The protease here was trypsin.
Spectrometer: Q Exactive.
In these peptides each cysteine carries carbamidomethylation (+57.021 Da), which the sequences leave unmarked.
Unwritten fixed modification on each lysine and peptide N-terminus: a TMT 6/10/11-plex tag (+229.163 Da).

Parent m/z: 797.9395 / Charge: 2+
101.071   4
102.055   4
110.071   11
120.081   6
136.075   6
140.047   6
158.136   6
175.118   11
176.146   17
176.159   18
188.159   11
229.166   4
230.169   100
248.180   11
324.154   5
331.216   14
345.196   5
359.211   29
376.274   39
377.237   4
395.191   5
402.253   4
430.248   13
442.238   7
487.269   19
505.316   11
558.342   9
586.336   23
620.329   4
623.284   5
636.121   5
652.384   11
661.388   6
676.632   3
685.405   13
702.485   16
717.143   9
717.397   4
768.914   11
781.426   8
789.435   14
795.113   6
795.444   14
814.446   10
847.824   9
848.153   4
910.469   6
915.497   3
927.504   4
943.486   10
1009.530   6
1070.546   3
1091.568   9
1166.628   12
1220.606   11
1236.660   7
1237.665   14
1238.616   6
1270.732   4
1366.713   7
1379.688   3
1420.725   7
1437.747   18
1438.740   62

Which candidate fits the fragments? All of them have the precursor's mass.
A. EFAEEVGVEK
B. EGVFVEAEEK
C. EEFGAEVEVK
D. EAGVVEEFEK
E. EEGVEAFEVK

(D)
Counting the matched b and y ions gives 4 for A, 4 for B, 3 for C, 14 for D and 3 for E.

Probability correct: 99%
Assignments: 102.055: E immonium, 120.081: F immonium, 230.169: whole tag, 331.216: a1, 359.211: b1, 376.274: y1, 402.253: a2, 430.248: b2, 487.269: b3, 505.316: y2, 558.342: a4, 586.336: b4, 652.384: y3, 685.405: b5, 781.426: y4, 814.446: b6, 910.469: y5, 915.497: a7, 943.486: b7, 1009.530: y6, 1091.568: y7-NH3, 1236.660: y9